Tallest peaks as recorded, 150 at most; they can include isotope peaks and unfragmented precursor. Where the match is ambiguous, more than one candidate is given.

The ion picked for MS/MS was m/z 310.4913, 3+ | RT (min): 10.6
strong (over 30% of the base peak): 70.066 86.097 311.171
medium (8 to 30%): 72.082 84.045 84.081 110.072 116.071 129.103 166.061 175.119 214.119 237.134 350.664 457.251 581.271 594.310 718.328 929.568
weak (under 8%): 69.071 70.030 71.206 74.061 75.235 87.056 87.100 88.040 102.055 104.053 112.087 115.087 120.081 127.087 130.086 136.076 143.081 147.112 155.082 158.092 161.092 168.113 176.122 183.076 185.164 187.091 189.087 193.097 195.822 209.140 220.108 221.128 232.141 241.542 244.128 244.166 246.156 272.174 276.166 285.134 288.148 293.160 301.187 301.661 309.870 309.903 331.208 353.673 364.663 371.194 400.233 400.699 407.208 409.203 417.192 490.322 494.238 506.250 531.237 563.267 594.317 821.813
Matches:
* STFHGQPR [confident]
Modified residues: none
Molecular formula: C40H60N14O12
Intensity explained: 22%
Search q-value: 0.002
Precursor neutral mass: 928.452 Da
Residues the ladder does not order: S1-T2
Marked peaks:
ion	m/z
y1	175.119
y2	272.174
y3	400.233
y4	457.251
y5	594.310
y6^2+	371.194
b2	189.087
y1-17	158.092
a2	161.092
imm. P	70.066
imm. T	74.061
imm. Q-17	84.045
imm. H	110.072
imm. R-17	112.087
imm. F	120.081
y1 isotope	176.122

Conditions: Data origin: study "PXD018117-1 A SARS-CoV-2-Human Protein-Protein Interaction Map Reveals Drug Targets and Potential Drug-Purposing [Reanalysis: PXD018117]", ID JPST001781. Tagged SARS-CoV-2 proteins expressed in human cells, affinity purified with interacting host proteins, digested and analysed by LC-MS/MS on a Q Exactive Plus; results processed with MaxQuant. Enzyme used for proteolysis: trypsin. MS instrument: Q Exactive Plus.